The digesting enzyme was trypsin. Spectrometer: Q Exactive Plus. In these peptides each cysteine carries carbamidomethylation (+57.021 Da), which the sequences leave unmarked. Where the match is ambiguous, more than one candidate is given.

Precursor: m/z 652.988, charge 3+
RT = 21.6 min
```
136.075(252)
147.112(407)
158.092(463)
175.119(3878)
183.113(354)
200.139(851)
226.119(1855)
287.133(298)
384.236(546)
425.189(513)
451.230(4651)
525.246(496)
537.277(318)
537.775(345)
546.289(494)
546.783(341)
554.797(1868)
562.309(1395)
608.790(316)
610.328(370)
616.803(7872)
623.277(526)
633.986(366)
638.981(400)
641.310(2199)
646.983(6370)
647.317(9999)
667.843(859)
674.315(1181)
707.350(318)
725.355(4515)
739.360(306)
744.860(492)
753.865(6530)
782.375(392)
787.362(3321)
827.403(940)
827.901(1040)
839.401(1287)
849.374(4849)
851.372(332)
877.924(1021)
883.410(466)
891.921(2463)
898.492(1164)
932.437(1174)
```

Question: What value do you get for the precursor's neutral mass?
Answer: 1955.942 Da; that is (m/z − 1.00728) times 3.

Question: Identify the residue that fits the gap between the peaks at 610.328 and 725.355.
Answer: The step is 115.027; aspartate (D) has residue mass 115.027 and matches it.

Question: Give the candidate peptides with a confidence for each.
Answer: QVRPEDNLRPEGDFER
Assignment confidence: near certain
Other contenders: n/a

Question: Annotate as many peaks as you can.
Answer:
- precursor-17^3, 647.317
- y10^2, 616.803
- b13^2, 753.865
- precursor-18^3, 646.983
- y7, 849.374
- y3, 451.230
- b6, 725.355
- y1, 175.119
- y13^2, 787.362
- b15^2, 891.921
- b9^2, 554.797
- y3^2, 226.119
- b7, 839.401
- y11^2, 674.315
- b14^2+i, 827.901
- b14^2, 827.403
- b11^2, 667.843
- a2, 200.139
- b3, 384.236
- y5, 623.277
- y7^2, 425.189
- y13^3, 525.246
- b9-17^2, 546.289
- b13-18^2, 744.860
- b15-17^2, 883.410
- y1-17, 158.092
- b5, 610.328
- b6-18, 707.350
- y2-17, 287.133